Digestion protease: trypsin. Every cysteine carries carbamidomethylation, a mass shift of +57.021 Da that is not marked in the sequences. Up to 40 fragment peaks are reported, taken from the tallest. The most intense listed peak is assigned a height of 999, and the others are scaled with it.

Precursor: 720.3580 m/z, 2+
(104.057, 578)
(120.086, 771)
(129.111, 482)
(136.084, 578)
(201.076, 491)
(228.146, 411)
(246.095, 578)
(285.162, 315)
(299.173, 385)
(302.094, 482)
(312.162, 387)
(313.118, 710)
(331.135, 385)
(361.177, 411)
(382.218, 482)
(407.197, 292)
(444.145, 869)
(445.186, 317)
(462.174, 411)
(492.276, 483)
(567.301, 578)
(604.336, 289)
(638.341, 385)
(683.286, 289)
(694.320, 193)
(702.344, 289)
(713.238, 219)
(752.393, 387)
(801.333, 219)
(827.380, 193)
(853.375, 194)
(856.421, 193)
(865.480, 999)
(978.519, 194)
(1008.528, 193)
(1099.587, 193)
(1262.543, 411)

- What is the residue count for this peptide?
  13 residues.

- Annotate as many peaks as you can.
    567.301 y(5)
  638.341 y(6)
  752.393 y(7)
  865.480 y(8)
  246.095 b(2)
  462.174 b(4)
  444.145 b(4)-H2O
  299.173 int. LNA

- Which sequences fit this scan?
  MNDTLLNAYSGIK - 0.99

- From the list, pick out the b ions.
  b2 and b4.